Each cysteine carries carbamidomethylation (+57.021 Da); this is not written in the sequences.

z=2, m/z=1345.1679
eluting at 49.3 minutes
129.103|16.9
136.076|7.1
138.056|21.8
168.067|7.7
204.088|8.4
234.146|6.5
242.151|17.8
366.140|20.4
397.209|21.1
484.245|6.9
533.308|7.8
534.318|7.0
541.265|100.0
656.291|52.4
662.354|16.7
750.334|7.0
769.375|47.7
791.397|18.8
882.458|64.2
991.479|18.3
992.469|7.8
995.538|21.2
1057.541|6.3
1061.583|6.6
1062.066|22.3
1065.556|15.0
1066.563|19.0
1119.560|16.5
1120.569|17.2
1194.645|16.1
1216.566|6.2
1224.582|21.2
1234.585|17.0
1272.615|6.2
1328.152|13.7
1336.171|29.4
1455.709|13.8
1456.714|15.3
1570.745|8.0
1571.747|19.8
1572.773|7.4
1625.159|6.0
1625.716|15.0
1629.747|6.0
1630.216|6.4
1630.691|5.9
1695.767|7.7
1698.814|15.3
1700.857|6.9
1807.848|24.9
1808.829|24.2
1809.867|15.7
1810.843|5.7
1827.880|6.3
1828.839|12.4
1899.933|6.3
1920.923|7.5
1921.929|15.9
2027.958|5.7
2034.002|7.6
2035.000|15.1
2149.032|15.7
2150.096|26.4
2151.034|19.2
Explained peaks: 234.146 (y2) | 397.209 (y3) | 484.245 (y4) | 541.265 (y5) | 656.291 (y6) | 769.375 (y7) | 882.458 (y8) | 995.538 (y9) | 1066.563 (y10) | 1194.645 (y11) | 1455.709 (y13) | 1570.745 (y14) | 1698.814 (y15) | 1827.880 (y16) | 2027.958 (y18) | 1224.582 (y21^2) | 242.151 (b2) | 533.308 (b4) | 662.354 (b5) | 791.397 (b6) | 991.479 (b8) | 1119.560 (b9) | 1234.585 (b10) | 1807.848 (b15) | 1920.923 (b16) | 2034.002 (b17) | 2149.032 (b18) | 129.103 (y1-18) | 1809.867 (y16-18) | 1810.843 (y16-17) | 1216.566 (b10-18) | 1336.171 (parent-18^2) | 136.076 (imm Y) | 1120.569 (b9 13C) | 1456.714 (y13 13C) | 1921.929 (b16 13C) | 2035.000 (b17 13C)
Top candidate: IQKYEEAEKDCTQAILLDGSYSK (0.99)
Modified residues: only the fixed ones; Theoretical neutral mass: 2688.2953 Da; Precursor error: +9.7 ppm; Bonds covered: 18 of 22; Organism: Homo sapiens; Order not shown by the fragments: I1-Q2, K3-Y4, C11-T12, S22-K23

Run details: Sample: Homo sapiens. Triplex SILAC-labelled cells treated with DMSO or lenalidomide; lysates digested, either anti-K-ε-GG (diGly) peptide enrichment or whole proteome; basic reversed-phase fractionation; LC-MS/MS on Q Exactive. Conditions of this sample: extract: whole proteome; method: triplex SILAC (light/medium/heavy), basic reversed-phase fractionation, Q Exactive; silac mix: light DMSO, medium lenalidomide 1 uM, heavy lenalidomide 10 uM; fraction: 21. Proteins were proteolysed with trypsin. The fragments were produced by HCD.